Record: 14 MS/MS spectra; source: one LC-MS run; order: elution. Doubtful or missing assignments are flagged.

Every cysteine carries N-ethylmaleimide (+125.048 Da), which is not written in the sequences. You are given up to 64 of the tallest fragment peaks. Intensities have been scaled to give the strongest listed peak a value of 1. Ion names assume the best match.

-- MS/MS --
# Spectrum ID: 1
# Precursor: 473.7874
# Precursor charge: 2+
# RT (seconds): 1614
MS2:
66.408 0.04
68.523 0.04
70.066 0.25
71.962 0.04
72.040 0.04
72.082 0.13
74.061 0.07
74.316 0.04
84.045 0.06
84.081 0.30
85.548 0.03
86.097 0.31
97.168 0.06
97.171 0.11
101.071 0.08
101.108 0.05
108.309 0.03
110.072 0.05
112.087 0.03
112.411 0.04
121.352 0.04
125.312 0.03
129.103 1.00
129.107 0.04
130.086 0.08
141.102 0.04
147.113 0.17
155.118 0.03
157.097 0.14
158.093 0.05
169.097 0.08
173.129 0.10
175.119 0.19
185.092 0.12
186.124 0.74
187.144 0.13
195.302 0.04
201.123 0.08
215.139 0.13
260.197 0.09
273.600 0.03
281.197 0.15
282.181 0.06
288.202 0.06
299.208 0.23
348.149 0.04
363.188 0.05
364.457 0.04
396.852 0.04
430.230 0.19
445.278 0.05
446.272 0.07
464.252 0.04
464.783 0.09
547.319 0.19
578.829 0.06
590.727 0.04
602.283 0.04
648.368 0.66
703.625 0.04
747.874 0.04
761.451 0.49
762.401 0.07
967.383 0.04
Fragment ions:
- y1, 175.119
- y4, 446.272
- y5, 547.319
- y6, 648.368
- y7, 761.451
- y8 2+, 445.278
- b2, 186.124
- b3, 299.208
- y1-NH3, 158.093
- b2-NH3, 169.097
- b3-H2O, 281.197
- b3-NH3, 282.181
- p-H2O 2+, 464.783
- int(TV-CO), 173.129
- int(IT-CO), 187.144
- int(TV), 201.123
- int(IT), 215.139
- imm. V, 72.082
- imm. T, 74.061
- imm. K-NH3, 84.081
- imm. L/I, 86.097
- imm. K, 101.108
- imm. R-NH3, 112.087
Best candidate: GKITTTVAR
Confidence: firm
Calculated mass: 945.5607 Da; Error: -0.5 ppm; Bond coverage: 6 of 8; Order not fixed by the main ion series: T6-A8

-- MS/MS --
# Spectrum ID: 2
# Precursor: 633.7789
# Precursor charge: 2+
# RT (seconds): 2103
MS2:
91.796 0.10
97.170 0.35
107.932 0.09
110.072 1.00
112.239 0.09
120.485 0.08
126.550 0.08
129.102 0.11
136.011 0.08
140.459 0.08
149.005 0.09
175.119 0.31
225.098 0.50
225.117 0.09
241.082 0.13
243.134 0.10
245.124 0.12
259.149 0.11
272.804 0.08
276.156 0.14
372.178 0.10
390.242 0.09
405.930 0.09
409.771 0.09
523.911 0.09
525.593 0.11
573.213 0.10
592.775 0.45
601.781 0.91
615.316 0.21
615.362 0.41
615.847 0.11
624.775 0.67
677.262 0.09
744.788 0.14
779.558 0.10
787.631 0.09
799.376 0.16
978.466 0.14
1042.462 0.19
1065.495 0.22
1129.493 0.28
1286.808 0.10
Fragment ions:
- y1, 175.119
- y7, 799.376
- y9, 1042.462
- y10, 1129.493
- b2, 225.098
- y9-CH4SO, 978.466
- y10-CH4SO, 1065.495
- p-CH4SO 2+, 601.781
- p-H2O 2+, 624.775
- imm. H, 110.072
Best candidate: HSNESGFVSM(+15.99)R
Confidence: good
Calculated mass: 1265.5459 Da; Error: -2.1 ppm; Bond coverage: 4 of 10; Order not fixed by the main ion series: N3-E4, S5-M10

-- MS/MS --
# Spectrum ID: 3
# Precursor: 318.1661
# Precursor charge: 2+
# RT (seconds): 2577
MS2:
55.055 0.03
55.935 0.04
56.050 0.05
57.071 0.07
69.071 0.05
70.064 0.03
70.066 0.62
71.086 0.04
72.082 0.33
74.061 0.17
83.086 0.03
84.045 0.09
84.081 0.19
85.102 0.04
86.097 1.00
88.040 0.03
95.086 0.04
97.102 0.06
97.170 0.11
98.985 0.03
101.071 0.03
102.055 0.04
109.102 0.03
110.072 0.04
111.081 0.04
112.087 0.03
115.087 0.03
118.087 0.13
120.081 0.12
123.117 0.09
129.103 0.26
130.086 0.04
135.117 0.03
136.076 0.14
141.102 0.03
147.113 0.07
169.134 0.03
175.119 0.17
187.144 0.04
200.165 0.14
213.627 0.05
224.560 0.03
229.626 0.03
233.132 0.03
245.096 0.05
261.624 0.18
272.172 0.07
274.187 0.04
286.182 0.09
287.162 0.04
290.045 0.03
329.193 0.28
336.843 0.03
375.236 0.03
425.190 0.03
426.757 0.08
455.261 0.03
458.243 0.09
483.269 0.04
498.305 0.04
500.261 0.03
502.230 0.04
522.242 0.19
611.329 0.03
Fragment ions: none
Best candidate: no peptide assigned

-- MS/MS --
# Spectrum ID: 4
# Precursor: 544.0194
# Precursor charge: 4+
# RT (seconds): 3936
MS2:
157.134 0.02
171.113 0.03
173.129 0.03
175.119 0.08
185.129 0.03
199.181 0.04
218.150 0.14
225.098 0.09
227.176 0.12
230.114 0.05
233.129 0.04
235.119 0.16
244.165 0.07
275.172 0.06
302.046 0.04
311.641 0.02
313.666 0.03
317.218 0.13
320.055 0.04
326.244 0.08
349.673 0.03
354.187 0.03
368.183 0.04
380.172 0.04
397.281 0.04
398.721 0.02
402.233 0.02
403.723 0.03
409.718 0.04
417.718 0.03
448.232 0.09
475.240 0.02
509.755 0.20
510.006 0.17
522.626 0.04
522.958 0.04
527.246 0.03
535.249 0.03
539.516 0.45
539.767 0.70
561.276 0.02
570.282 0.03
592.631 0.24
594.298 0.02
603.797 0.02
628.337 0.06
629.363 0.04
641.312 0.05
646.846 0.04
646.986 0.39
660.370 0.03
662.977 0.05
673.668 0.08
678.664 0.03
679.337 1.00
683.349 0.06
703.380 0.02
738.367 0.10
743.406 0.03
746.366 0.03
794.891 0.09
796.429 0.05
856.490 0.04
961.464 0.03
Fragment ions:
- y1, 175.119
- y3, 448.232
- y6 2+, 409.718
- y10 2+, 603.797
- y13 2+, 738.367
- y16 3+, 592.631
- y17 3+, 646.986
- y18 3+, 679.337
- y18 4+, 509.755
- b2, 235.119
- b6 2+, 349.673
- b11 2+, 570.282
- y17-NH3 2+, 961.464
- b3-H2O, 380.172
- b9-H2O 2+, 475.240
- b11-H2O 2+, 561.276
- p-H2O 4+, 539.516
- p-NH3 4+, 539.767
- y18 4+ iso1, 510.006
Best candidate: HPYGSRPATATSERVDSWR
Confidence: good
Calculated mass: 2172.0461 Da; Error: +1.1 ppm; Bond coverage: 9 of 18; Order not fixed by the main ion series: G4-R6, P7-T9, A10-T11, S12-E13, R14-D16, S17-W18

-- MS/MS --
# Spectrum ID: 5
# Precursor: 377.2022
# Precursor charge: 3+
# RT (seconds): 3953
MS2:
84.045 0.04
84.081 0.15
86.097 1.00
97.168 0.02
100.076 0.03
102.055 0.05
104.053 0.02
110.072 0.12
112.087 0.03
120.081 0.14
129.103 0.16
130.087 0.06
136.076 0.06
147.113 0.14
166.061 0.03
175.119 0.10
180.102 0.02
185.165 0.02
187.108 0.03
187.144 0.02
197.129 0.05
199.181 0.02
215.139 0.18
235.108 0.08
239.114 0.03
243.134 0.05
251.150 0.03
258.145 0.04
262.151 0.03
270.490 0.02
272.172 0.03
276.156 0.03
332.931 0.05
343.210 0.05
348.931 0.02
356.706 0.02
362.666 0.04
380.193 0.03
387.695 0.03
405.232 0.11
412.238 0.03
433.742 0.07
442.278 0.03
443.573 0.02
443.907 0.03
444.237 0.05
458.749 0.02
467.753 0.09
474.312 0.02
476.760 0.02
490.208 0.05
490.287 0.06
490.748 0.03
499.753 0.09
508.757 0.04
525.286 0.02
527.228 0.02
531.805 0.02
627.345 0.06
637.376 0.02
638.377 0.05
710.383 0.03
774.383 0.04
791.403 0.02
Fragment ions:
- y1, 147.113
- y2, 276.156
- y4, 490.287
- y5, 627.345
- y6, 774.383
- y6 2+, 387.695
- y7 2+, 444.237
- y8 2+, 508.757
- b2, 243.134
- y1-H2O, 129.103
- y1-NH3, 130.087
- y2-H2O, 258.145
- y6-CH4SO, 710.383
- y7-CH4SO 2+, 412.238
- y8-CH4SO 2+, 476.760
- y8-H2O 2+, 499.753
- a2, 215.139
- int(HT), 239.114
- int(EIM(+15.99)H), 527.228
- imm. E-H2O, 84.045
- imm. K-NH3, 84.081
- imm. L/I, 86.097
- imm. E, 102.055
- imm. M, 104.053
- imm. H, 110.072
Best candidate: IEIM(+15.99)HTLEK
Confidence: firm
Calculated mass: 1128.5849 Da; Error: -0.1 ppm; Bond coverage: 7 of 8; Order not fixed by the main ion series: T6-L7

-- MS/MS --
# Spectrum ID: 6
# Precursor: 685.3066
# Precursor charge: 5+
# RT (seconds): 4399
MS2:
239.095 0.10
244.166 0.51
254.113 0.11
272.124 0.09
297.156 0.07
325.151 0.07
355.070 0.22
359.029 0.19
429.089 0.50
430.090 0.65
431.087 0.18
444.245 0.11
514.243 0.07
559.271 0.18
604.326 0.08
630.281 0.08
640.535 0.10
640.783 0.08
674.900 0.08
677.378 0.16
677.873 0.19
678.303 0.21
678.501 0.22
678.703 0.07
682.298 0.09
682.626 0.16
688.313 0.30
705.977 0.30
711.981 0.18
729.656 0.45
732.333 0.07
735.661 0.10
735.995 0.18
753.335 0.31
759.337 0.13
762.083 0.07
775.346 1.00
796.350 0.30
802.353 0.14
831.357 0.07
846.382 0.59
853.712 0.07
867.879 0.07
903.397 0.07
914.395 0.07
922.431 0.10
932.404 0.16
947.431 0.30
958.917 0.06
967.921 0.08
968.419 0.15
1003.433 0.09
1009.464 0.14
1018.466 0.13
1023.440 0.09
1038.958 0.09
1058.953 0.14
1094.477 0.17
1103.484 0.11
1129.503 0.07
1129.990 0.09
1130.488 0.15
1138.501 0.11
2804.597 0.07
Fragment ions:
- y2, 244.166
- y4, 444.245
- y5, 559.271
- y6, 688.313
- y7, 775.346
- y8, 846.382
- y9, 947.431
- y10, 1018.466
- y21 3+, 729.656
- b19 3+, 711.981
- b20 3+, 735.661
- b21 2+, 1138.501
- b21 3+, 759.337
- b22 3+, 802.353
- y11-H2O, 1129.503
- y11-NH3, 1130.488
- b3-NH3, 254.113
- b4-NH3, 325.151
- b17-NH3 2+, 958.917
- b18-NH3 2+, 1023.440
- b19-NH3 2+, 1058.953
- b20-NH3 2+, 1094.477
- b21-NH3 2+, 1129.990
- int(AAE), 272.124
- b20 3+ iso1, 735.995
Best candidate: QAAAEENQEHKEHM(+15.99)GQVEAAAEATASEDAEPK
Confidence: good
Calculated mass: 3421.4964 Da; Error: +0.1 ppm; Bond coverage: 12 of 31; Order not fixed by the main ion series: Q1-K11, E12-A19, A29-E30, P31-K32

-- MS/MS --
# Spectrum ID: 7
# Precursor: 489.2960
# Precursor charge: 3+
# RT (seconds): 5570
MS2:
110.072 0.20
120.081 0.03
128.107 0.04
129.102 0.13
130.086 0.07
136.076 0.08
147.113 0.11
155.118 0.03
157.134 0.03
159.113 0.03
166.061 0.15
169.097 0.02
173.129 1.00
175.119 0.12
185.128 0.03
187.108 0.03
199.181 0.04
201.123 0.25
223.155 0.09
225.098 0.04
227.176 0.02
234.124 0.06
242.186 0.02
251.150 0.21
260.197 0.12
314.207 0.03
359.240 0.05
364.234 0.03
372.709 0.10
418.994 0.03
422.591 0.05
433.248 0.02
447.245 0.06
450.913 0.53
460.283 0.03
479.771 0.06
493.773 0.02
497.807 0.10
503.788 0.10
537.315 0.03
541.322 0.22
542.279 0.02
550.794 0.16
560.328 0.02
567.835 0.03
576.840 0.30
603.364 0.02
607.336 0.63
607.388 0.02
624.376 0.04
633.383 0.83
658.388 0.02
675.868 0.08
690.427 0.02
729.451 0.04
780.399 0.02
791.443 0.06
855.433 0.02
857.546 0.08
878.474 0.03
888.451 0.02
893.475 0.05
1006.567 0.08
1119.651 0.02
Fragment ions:
- y1, 147.113
- y2, 260.197
- y6, 729.451
- y7, 857.546
- y8 2+, 497.807
- y9 2+, 541.322
- y10 2+, 576.840
- y11 2+, 633.383
- y11 3+, 422.591
- y12 3+, 460.283
- b2, 201.123
- b3, 314.207
- y1-H2O, 129.102
- y1-NH3, 130.086
- y2-H2O, 242.186
- y10-H2O 2+, 567.835
- y11-H2O 2+, 624.376
- a2, 173.129
- int(LA-CO), 157.134
- int(LA), 185.128
- int(LL-CO), 199.181
- int(SH), 225.098
- int(LL), 227.176
- imm. H, 110.072
Best candidate: SLLASHKENLIIK
Confidence: firm
Calculated mass: 1464.8664 Da; Error: -0.2 ppm; Bond coverage: 9 of 12; Order not fixed by the main ion series: E8-I11

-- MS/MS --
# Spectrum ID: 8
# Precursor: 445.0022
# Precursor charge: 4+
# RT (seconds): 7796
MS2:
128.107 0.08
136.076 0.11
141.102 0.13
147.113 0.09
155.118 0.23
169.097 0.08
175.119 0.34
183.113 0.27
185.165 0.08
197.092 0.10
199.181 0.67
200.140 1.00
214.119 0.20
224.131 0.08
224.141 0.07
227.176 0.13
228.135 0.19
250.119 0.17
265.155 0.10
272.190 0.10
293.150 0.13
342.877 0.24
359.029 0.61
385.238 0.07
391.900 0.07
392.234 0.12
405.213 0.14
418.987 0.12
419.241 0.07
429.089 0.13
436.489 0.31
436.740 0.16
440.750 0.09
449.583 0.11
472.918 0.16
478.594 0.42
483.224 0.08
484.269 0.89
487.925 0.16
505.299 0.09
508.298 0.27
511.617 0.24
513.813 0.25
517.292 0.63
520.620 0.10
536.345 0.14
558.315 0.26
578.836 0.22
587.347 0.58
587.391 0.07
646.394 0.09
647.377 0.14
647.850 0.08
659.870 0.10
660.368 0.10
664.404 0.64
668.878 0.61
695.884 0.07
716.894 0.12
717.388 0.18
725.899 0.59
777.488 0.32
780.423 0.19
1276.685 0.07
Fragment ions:
- y1, 175.119
- y4 2+, 272.190
- y6 2+, 385.238
- y8 2+, 513.813
- y8 3+, 342.877
- y9 2+, 587.347
- y9 3+, 391.900
- y10 2+, 668.878
- y11 2+, 725.899
- y11 3+, 484.269
- y12 3+, 517.292
- b2, 228.135
- y8-NH3 2+, 505.299
- y9-NH3 2+, 578.836
- y10-H2O 2+, 659.870
- y10-NH3 2+, 660.368
- y11-H2O 2+, 716.894
- y11-NH3 2+, 717.388
- a2, 200.140
- p-NH3 4+, 440.750
- int(VN), 214.119
- imm. Y, 136.076
Best candidate: NLVNYFTRPEVIRR
Confidence: firm
Calculated mass: 1775.9795 Da; Error: +0.1 ppm; Bond coverage: 8 of 13; Order not fixed by the main ion series: N1-L2, T7-R8, P9-E10, V11-R13

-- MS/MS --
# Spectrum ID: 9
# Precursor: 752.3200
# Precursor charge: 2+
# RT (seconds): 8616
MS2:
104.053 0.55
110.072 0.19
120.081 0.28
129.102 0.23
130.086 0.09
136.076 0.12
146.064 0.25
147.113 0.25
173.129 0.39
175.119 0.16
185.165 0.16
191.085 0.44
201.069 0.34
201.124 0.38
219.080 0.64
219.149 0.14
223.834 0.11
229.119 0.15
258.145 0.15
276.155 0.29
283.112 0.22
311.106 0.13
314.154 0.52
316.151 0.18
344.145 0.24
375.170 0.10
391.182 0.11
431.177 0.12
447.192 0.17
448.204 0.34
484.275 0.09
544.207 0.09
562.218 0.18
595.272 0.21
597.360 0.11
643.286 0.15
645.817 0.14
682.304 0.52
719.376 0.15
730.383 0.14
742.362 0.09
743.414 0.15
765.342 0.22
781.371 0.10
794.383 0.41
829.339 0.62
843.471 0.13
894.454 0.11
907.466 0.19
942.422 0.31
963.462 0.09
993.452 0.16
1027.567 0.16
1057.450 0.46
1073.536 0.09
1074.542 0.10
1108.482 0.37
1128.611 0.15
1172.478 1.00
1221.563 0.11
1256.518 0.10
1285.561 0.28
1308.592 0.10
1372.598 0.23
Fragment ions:
- y1, 147.113
- y2, 276.155
- y3, 391.182
- y4, 448.204
- y5, 595.272
- y6, 682.304
- y7, 829.339
- y8, 942.422
- y9, 1057.450
- y10, 1172.478
- y11, 1285.561
- y11 2+, 643.286
- y12, 1372.598
- b2, 219.080
- b4, 447.192
- b5, 562.218
- y1-H2O, 129.102
- y1-NH3, 130.086
- y2-H2O, 258.145
- y4-NH3, 431.177
- y7-CH4SO, 765.342
- y9-CH4SO, 993.452
- y10-CH4SO, 1108.482
- y11-CH4SO, 1221.563
- y12-CH4SO, 1308.592
- b2-H2O, 201.069
- b3-H2O, 314.154
- b5-H2O, 544.207
- a2, 191.085
- int(SI-CO), 173.129
- int(SI), 201.124
- int(ID), 229.119
- int(SID), 316.151
- int(IDD), 344.145
- imm. M, 104.053
- imm. F, 120.081
Best candidate: MSIDDIM(+15.99)SFGDEK
Confidence: firm
Calculated mass: 1502.6269 Da; Error: -1.0 ppm; Bond coverage: 12 of 12; Order not fixed by the main ion series: none
Likely interfering peptide: VLAAELLGGM(+15.99)TAVSR, charge 2, m/z 752.41; its peaks: y1 175.119, b5 484.275, b6 597.360, y8 794.383, y9 907.466

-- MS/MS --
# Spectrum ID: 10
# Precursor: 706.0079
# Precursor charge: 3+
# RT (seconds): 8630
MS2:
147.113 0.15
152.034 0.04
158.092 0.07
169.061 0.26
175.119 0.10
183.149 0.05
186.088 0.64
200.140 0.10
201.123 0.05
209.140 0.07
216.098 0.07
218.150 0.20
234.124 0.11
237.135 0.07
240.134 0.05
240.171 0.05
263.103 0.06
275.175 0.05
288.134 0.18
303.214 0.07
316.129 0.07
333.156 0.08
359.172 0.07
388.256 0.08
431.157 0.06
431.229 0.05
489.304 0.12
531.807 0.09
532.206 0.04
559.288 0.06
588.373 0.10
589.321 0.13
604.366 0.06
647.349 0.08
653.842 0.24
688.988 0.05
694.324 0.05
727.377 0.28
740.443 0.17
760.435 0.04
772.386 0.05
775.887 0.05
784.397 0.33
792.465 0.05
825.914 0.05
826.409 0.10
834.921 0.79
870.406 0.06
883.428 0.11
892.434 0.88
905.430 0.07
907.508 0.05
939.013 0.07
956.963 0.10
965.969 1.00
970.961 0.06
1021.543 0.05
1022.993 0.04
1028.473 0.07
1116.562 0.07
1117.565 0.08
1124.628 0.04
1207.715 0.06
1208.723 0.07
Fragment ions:
- y1, 147.113
- y2, 218.150
- y4, 388.256
- y5, 489.304
- y6, 588.373
- y8, 792.465
- y10 2+, 531.807
- y11 2+, 589.321
- y12 2+, 653.842
- y13 2+, 727.377
- y14 2+, 784.397
- y15 2+, 834.921
- y16 2+, 892.434
- y17 2+, 965.969
- y18 2+, 1022.993
- b2, 186.088
- b3, 333.156
- y2-H2O, 200.140
- y2-NH3, 201.123
- y14-NH3 2+, 775.887
- y15-H2O 2+, 825.914
- y15-NH3 2+, 826.409
- y16-H2O 2+, 883.428
- y17-H2O 2+, 956.963
- b2-NH3, 169.061
- b3-NH3, 316.129
- b4-NH3, 431.157
- b5-NH3, 532.206
- a2, 158.092
- int(TN), 216.098
- int(FD), 263.103
Best candidate: ANFDTNFEDRNGFVTGIAK
Confidence: firm
Calculated mass: 2115.0021 Da; Error: -0.1 ppm; Bond coverage: 15 of 18; Order not fixed by the main ion series: R10-N11, G12-F13, G16-I17

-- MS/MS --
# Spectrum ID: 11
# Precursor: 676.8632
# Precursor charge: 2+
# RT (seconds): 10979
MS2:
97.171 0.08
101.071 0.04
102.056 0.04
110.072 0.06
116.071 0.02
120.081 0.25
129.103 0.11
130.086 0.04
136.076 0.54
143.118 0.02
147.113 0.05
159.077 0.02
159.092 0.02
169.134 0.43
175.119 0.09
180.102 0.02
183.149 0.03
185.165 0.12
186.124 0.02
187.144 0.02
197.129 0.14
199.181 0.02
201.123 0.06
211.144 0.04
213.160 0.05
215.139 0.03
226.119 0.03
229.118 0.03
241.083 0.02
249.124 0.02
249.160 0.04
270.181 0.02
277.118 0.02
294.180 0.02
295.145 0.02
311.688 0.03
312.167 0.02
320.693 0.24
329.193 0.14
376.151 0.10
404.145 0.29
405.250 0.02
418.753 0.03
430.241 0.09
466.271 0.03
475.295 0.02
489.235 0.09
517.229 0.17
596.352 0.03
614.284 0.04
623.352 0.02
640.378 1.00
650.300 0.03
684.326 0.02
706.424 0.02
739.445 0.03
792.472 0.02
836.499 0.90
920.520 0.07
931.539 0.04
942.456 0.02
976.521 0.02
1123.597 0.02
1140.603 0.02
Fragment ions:
- y1, 175.119
- y3, 329.193
- y4, 430.241
- y6, 640.378
- y6 2+, 320.693
- y7, 739.445
- y8, 836.499
- y8 2+, 418.753
- y9 2+, 475.295
- b2, 241.083
- b3, 404.145
- b4, 517.229
- b5, 614.284
- y3-NH3, 312.167
- y6-NH3, 623.352
- y6-H2O 2+, 311.688
- a3, 376.151
- a4, 489.235
- int(PV-CO), 169.134
- int(LP-CO), 183.149
- int(LT-CO), 187.144
- int(PV), 197.129
- int(LP), 211.144
- int(LT), 215.139
- int(PVP), 294.180
- imm. Q, 101.071
- imm. E, 102.056
- imm. Y, 136.076
Best candidate: (-17.03)-QEYLPVPLTPGR
Confidence: firm
Calculated mass: 1351.7136 Da; Error: -1.3 ppm; Bond coverage: 8 of 11; Order not fixed by the main ion series: Q1-E2, P7-L8, P10-G11

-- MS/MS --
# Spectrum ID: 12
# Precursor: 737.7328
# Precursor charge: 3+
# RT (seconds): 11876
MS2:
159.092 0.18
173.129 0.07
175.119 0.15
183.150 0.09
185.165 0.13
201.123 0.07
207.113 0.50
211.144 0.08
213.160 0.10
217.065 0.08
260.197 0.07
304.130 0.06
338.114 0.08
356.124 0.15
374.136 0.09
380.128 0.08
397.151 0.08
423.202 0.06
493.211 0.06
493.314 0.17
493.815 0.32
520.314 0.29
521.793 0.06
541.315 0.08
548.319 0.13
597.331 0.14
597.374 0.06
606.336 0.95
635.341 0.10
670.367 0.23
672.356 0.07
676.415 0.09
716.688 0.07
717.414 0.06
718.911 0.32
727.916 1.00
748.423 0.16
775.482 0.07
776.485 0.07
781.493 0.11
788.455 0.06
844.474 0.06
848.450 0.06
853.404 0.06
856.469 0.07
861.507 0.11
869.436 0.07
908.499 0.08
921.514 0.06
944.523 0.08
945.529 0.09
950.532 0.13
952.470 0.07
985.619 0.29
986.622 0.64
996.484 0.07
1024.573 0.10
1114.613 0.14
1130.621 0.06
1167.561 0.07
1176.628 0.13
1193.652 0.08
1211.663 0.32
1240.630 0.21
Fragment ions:
- y2, 260.197
- y6, 717.414
- y7, 788.455
- y10, 1114.613
- y11, 1211.663
- y11 2+, 606.336
- b2, 213.160
- b5, 541.315
- b6, 672.356
- y11-H2O, 1193.652
- y11-H2O 2+, 597.331
- b8-H2O, 869.436
- b11-H2O, 1176.628
- a2, 185.165
- imm. W, 159.092
Best candidate: LVWAAMQSLPPTQATEQVLK
Confidence: good
Calculated mass: 2210.1769 Da; Error: -0.2 ppm; Bond coverage: 8 of 19; Order not fixed by the main ion series: L1-V2, W3-A5, Q7-L9, P11-Q13, T15-V18, L19-K20

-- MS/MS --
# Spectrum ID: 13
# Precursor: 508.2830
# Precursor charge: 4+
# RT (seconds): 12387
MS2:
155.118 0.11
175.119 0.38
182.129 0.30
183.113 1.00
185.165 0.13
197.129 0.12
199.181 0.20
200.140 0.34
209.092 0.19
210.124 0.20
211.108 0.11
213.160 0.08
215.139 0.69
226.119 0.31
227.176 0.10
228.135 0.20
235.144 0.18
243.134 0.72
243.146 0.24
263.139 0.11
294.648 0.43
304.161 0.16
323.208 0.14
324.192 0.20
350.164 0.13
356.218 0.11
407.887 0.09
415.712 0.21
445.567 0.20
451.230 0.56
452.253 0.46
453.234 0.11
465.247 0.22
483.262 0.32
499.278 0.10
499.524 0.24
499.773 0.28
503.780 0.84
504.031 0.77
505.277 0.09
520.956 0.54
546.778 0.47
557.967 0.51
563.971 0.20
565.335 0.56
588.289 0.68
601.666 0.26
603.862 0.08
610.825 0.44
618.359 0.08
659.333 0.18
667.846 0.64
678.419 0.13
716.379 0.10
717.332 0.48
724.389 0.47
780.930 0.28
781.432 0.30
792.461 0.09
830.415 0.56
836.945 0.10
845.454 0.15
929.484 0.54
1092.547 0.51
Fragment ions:
- y1, 175.119
- y2, 304.161
- y3, 451.230
- y3 2+, 226.119
- y4, 588.289
- y4 2+, 294.648
- y5, 717.332
- y6, 830.415
- y6 2+, 415.712
- y7, 929.484
- y7 2+, 465.247
- y8, 1092.547
- y8 2+, 546.778
- y9 2+, 610.825
- y10 2+, 667.846
- y10 3+, 445.567
- y11 2+, 724.389
- y11 3+, 483.262
- y12 2+, 780.930
- y12 3+, 520.956
- y13 2+, 845.454
- y13 3+, 563.971
- y14 3+, 601.666
- b2, 228.135
- y5-H2O 2+, 350.164
- y10-NH3 2+, 659.333
- y13-NH3 2+, 836.945
- b2-H2O, 210.124
- b2-NH3, 211.108
- b3-H2O, 323.208
- b3-NH3, 324.192
- b4-H2O, 452.253
- b4-NH3, 453.234
- b5-H2O, 565.335
- b6-H2O, 678.419
- b7-H2O, 792.461
- a2, 200.140
- p-H2O 4+, 503.780
- p-NH3 4+, 504.031
- int(VL-CO), 185.165
- int(II-CO), 199.181
- int(VL), 213.160
- int(LE-CO), 215.139
- int(II), 227.176
- int(YV-CO), 235.144
- int(LE), 243.134
- int(NK), 243.146
- int(YV), 263.139
- int(LEI), 356.218
- int(NKYV), 505.277
- y12 2+ iso1, 781.432
Best candidate: QVLEIINKYVLEHFER
Confidence: firm
Calculated mass: 2029.0997 Da; Error: +1.6 ppm; Bond coverage: 14 of 15; Order not fixed by the main ion series: Q1-V2

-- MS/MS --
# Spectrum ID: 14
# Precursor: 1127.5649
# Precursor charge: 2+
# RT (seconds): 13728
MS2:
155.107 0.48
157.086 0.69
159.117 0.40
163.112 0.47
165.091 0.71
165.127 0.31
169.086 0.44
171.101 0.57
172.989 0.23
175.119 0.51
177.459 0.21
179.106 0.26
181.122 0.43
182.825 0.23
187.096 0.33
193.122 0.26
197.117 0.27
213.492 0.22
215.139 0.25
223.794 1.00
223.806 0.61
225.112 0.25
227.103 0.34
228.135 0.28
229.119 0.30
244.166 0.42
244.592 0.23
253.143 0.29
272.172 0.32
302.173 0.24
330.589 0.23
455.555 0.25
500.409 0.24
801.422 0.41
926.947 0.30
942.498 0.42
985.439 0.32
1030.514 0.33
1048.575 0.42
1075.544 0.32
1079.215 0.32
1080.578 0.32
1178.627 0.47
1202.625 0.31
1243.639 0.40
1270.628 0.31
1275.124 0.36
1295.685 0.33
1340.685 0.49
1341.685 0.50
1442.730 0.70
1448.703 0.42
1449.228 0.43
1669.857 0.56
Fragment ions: none
Best candidate: not identified

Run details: Sample: Drosophila melanogaster. Conditions of this sample: strain: S2R+; material: cells; genotype: control knockdown (lacZ dsRNA). The peptides come from proteins digested with trypsin. Data were collected with HCD fragmentation on Q Exactive Plus.